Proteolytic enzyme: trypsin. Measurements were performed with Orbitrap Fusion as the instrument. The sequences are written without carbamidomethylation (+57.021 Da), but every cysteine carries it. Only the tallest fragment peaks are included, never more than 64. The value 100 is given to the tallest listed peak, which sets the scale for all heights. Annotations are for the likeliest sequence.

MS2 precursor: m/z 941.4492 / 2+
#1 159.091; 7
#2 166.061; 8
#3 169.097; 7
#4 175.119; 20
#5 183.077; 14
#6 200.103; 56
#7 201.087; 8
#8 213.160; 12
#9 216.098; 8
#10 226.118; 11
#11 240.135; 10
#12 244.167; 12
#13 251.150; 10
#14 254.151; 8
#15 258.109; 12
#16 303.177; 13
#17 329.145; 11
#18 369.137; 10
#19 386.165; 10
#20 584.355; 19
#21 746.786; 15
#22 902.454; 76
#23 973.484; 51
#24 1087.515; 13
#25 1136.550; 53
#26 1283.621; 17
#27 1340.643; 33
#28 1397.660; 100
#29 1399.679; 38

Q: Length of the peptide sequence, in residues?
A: Number of residues: 18.

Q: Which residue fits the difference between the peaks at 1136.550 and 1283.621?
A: The gap is 147.071, which matches phenylalanine (F), residue mass 147.068.

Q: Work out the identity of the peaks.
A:
175.12	y1
303.18	y2
584.36	y5
902.45	y8
973.48	y9
1136.55	y10
1283.62	y11
1340.64	y12
1397.66	y13
200.10	b2
329.15	b3
386.17	b4
183.08	b2-NH3
369.14	b4-NH3
169.10	internal PA
258.11	internal QE

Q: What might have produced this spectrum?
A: AQEGVGGFYAGCTPAIQR
Est. probability: 0.99

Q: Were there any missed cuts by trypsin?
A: It has none.

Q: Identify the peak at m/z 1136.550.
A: The signal at m/z 1136.550 is annotated y10: the last 10 residues (YAGCTPAIQR), charge 1+.